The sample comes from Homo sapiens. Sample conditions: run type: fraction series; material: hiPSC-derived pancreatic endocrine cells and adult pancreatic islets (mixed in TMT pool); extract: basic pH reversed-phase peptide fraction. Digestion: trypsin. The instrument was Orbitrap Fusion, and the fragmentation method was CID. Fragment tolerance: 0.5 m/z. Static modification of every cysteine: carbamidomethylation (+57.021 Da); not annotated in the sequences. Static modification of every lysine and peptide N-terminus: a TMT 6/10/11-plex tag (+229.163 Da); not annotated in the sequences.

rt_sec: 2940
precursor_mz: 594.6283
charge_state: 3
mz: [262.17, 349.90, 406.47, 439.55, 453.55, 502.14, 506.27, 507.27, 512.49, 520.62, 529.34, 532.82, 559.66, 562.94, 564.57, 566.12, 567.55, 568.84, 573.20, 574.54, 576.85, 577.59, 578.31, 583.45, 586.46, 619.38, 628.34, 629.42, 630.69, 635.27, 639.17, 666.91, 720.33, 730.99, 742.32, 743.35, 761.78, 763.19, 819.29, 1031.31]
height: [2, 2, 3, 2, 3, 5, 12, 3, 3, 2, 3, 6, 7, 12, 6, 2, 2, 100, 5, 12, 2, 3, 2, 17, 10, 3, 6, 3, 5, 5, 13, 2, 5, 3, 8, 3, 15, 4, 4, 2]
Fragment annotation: y2 +SR 262.17, y4 +PM[Oxidation] 506.27, y5 +E 635.27, y6 +Q 763.19, y8(2+) +YN 520.62, b3 +ADI 529.34, b4 +V 628.34, b5 +N 742.32, b8(2+) +YNQ 574.54, b9(2+) +E 639.17, y9-18(2+) 568.84, y4+i 507.27, b4+i 629.42, b5+i 743.35
Rank 1: ADIVNYNQEPM[Oxidation]SR (0.99)
Modifications: oxidation on M11; Elemental formula: C72[13C]4H121N20[15N]O26S; Theoretical neutral mass: 1780.8617 Da; Share of listed intensity explained: 57%; Protein match: Ras-related protein Rab-28 (RAB28, P51157); Location: 196-208